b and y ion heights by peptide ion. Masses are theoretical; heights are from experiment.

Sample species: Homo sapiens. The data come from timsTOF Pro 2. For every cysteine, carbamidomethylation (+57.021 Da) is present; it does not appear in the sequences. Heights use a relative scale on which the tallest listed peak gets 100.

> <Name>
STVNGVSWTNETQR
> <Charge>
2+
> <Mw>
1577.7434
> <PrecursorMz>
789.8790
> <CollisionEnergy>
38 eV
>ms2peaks
459.220 : 100% <b5> | 558.288 : 60% <b6> | 647.311 : 46% <y5> | 934.438 : 50% <y7> | 1021.470 : 41% <y8> | 1120.538 : 36% <y9> | 1177.560 : 29% <y10>
END

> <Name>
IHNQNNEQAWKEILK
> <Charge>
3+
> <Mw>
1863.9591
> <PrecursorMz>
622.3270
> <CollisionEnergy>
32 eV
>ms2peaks
260.197 : 67% <y2> | 425.694 : 66% <b7(2+)> | 493.252 : 74% <b4> | 502.324 : 46% <y4> | 607.295 : 95% <b5> | 618.281 : 68% <b10(2+)> | 721.338 : 55% <b6> | 746.850 : 100% <b12(2+)> |
816.498 : 54% <y6> | 876.445 : 81% <y14(2+)> | 887.535 : 59% <y7> | 1015.594 : 60% <y8> | 1049.476 : 66% <b9>
END

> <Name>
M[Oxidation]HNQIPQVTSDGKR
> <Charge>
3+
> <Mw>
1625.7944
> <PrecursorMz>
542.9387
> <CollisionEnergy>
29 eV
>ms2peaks
494.265 : 92% <y9(2+)> | 527.203 : 46% <b4> | 562.294 : 100% <y5> | 640.287 : 47% <b5> | 663.342 : 18% <y6> | 762.410 : 45% <y7> | 865.398 : 53% <b7> | 890.469 : 32% <y8> |
987.522 : 59% <y9>
END

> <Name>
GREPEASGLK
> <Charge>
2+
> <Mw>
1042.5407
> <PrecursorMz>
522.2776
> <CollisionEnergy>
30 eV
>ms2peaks
260.197 : 59% <y2> | 343.172 : 89% <b3> | 475.287 : 53% <y5> | 640.305 : 49% <b6> | 701.383 : 48% <y7> | 727.337 : 47% <b7> | 784.358 : 100% <b8> | 830.425 : 47% <y8> |
897.442 : 44% <b9>
END

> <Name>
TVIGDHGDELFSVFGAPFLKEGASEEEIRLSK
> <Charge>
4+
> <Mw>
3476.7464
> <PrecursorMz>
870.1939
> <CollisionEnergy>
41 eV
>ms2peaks
314.207 : 18% <b3> | 486.256 : 17% <b5> | 519.249 : 38% <b10(2+)> | 545.791 : 36% <y9(2+)> | 592.783 : 42% <b11(2+)> | 616.414 : 46% <y5> | 636.299 : 42% <b12(2+)> | 685.833 : 37% <b13(2+)> |
745.457 : 18% <y6> | 759.367 : 32% <b14(2+)> | 868.465 : 29% <y15(2+)> | 871.923 : 34% <b17(2+)> | 916.991 : 47% <y16(2+)> | 924.406 : 29% <b9> | 981.021 : 38% <y18(2+)> | 1003.542 : 27% <y8> |
1037.490 : 23% <b10> | 1054.555 : 100% <y19(2+)> | 1090.574 : 27% <y9> | 1104.089 : 26% <y20(2+)> | 1130.568 : 27% <b21(2+)> | 1147.605 : 31% <y21(2+)> | 1184.558 : 27% <b11> | 1218.632 : 23% <y11> |
1221.139 : 26% <y22(2+)> | 1271.590 : 19% <b12> | 1370.659 : 15% <b13> | 1645.786 : 23% <b16>
END

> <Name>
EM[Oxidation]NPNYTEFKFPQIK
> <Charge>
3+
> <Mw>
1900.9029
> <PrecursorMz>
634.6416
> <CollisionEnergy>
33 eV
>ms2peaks
485.308 : 52% <y4> | 518.795 : 70% <y8(2+)> | 632.377 : 51% <y5> | 707.872 : 55% <y11(2+)> | 756.398 : 47% <y12(2+)> | 760.472 : 45% <y6> | 765.287 : 29% <b6> | 813.420 : 100% <y13(2+)> |
907.540 : 27% <y7> | 1036.583 : 37% <y8>
END

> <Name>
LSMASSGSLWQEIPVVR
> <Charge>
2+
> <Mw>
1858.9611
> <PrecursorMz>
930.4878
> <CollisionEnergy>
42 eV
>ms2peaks
470.309 : 76% <y4> | 583.393 : 80% <y5> | 712.435 : 100% <y6> | 840.494 : 65% <y7> | 1226.689 : 63% <y10> | 1283.711 : 77% <y11>
END

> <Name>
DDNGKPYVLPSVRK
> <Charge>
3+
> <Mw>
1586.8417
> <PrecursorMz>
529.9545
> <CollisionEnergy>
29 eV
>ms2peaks
350.229 : 39% <y6(2+)> | 489.314 : 51% <y4> | 530.221 : 76% <b5> | 586.367 : 100% <y5> | 790.337 : 31% <b7> | 889.405 : 26% <b8> | 1002.489 : 34% <b9>
END

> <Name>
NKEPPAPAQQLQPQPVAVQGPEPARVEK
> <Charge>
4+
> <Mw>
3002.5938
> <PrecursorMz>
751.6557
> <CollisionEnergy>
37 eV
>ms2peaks
243.145 : 42% <b2> | 372.188 : 47% <b3> | 403.214 : 33% <b8(2+)> | 467.243 : 43% <b9(2+)> | 469.241 : 27% <b4> | 491.769 : 28% <y9(2+)> | 531.272 : 39% <b10(2+)> | 587.814 : 100% <b11(2+)> |
637.330 : 39% <b6> | 640.852 : 58% <y12(2+)> | 651.844 : 51% <b12(2+)> | 699.415 : 36% <y6> | 734.383 : 19% <b7> | 738.912 : 42% <y14(2+)> | 764.399 : 40% <b14(2+)> | 802.941 : 44% <y15(2+)> |
805.420 : 41% <b8> | 851.468 : 45% <y16(2+)> | 862.460 : 35% <b16(2+)> | 915.497 : 21% <y17(2+)> | 925.510 : 38% <y8> | 933.479 : 37% <b9> | 947.513 : 31% <b18(2+)> | 972.039 : 39% <y18(2+)> |
982.532 : 28% <y9> | 1036.068 : 16% <y19(2+)> | 1061.537 : 32% <b10> | 1110.590 : 17% <y10> | 1174.621 : 19% <b11> | 1209.659 : 15% <y11> | 1280.696 : 22% <y12> | 1302.680 : 25% <b12>
END

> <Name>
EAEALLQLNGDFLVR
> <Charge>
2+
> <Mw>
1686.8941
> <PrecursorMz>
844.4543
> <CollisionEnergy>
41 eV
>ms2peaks
514.251 : 65% <b5> | 820.431 : 89% <y7> | 868.477 : 42% <b8> | 933.515 : 83% <y8> | 1061.574 : 100% <y9> | 1174.658 : 48% <y10> | 1287.742 : 30% <y11>
END